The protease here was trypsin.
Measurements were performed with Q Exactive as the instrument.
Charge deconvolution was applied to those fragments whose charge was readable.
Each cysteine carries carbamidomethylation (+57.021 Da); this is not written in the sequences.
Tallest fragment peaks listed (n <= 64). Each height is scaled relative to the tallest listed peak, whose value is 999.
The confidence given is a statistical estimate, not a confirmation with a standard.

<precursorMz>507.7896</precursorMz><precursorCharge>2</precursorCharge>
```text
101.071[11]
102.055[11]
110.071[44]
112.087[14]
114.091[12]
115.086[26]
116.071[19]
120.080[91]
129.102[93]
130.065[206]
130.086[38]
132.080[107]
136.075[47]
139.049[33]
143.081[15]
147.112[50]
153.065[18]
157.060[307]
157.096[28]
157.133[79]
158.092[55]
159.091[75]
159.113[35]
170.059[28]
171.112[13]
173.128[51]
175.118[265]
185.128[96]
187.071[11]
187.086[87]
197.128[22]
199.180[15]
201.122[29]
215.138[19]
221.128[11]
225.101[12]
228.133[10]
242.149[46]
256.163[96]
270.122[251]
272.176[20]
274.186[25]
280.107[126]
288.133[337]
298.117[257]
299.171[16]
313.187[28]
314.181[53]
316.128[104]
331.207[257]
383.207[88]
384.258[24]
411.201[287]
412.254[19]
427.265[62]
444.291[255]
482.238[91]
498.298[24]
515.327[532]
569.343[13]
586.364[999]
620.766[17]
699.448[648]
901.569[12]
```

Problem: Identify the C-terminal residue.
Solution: Arginine, written R.

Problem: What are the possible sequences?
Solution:
1. EWLAALGVR | confident, 99%

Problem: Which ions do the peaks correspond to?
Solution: 102.06 = a1, 112.09 = imm. R-NH3, 115.09 = int. AA-CO, 129.10 = int. GV-CO, 143.08 = int. AA, 157.10 = int. GV, 157.13 = int. LA-CO, 158.09 = y1-NH3, 159.09 = imm. W, 171.11 = int. LG, 175.12 = y1, 185.13 = int. LA, 242.15 = int. ALG, 256.16 = int. LAA, 274.19 = y2, 288.13 = a2, 298.12 = b2-H2O, 313.19 = int. AALG, 314.18 = y3-NH3, 316.13 = b2, 331.21 = y3, 411.20 = b3-H2O, 427.27 = y4-NH3, 444.29 = y4, 482.24 = b4-H2O, 498.30 = y5-NH3, 515.33 = y5, 569.34 = y6-NH3, 586.36 = y6, 699.45 = y7